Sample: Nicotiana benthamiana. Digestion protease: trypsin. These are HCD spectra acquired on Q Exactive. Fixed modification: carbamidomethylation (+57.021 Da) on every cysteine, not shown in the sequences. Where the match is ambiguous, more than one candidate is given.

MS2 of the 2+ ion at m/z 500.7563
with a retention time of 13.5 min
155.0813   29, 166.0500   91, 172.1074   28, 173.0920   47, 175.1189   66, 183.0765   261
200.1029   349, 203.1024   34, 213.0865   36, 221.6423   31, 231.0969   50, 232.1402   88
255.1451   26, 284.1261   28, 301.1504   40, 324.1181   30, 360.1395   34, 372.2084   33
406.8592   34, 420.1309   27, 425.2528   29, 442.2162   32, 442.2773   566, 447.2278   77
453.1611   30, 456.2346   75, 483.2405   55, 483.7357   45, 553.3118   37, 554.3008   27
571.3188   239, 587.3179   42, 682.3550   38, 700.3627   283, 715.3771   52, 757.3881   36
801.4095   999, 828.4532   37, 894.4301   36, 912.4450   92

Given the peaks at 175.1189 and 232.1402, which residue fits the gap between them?
The gap amounts to 57.0213; the matching residue is glycine (G) at residue mass 57.0215.

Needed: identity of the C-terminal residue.
R, arginine.

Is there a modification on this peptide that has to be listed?
None to report.

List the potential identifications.
AQTEEPIGR (very strong)

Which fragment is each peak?
172.1074 a2; 175.1189 y1; 183.0765 b2-NH3; 200.1029 b2; 203.1024 int TE-CO; 213.0865 int TE-H2O; 221.6423 y4(2+); 231.0969 int TE; 232.1402 y2; 284.1261 b3-NH3; 301.1504 b3; 360.1395 int TEE; 425.2528 y4-NH3; 442.2773 y4; 456.2346 y8-H2O(2+); 553.3118 y5-H2O; 571.3188 y5; 682.3550 y6-H2O; 700.3627 y6; 801.4095 y7; 912.4450 y8-NH3

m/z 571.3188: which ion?
The ion y5 gives the peak at m/z 571.3188; it corresponds to the last 5 residues (EPIGR), charge 1+.

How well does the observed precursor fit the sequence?
With a calculated m/z of 500.7565, the error comes to -0.5 ppm.

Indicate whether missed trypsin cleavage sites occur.
There are none.